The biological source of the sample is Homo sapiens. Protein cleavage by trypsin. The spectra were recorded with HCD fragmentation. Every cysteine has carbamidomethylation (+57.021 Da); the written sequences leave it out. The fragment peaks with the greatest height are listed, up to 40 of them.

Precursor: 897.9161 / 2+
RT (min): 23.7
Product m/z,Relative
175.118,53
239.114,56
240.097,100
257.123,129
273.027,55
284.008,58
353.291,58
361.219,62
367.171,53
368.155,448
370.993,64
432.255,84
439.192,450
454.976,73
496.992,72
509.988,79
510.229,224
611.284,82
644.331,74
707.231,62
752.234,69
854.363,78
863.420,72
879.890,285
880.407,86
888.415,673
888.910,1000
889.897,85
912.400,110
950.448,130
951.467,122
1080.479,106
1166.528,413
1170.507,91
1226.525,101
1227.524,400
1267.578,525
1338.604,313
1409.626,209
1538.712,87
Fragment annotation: 888.91: precursor-NH3²⁺, 888.42: precursor-H2O²⁺, 1267.58: y12, 439.19: b4-NH3, 368.16: b3-NH3, 1166.53: y11, 1338.60: y13, 510.23: b5-NH3, 1409.63: y14, 950.45: y9, 257.12: b2, 240.10: b2-NH3, 432.26: y4, 611.28: b6-NH3, 863.42: y8, 361.22: y3, 239.11: b2-H2O, 367.17: b3-H2O, 175.12: y1
Proposed peptide: QQQAATSESSQSEASVR at M+1
Confidence: fairly high
Modifications: none
Molecular formula: C69H116N24O32
Share of listed intensity explained: 70%
Bonds covered: 10 of 16
Protein match: E3 ubiquitin-protein ligase HUWE1 (HUWE1, Q7Z6Z7)
Location: 3788-3804
Species: Homo sapiens
Precursor neutral mass: 1793.818 Da (M+1 peak)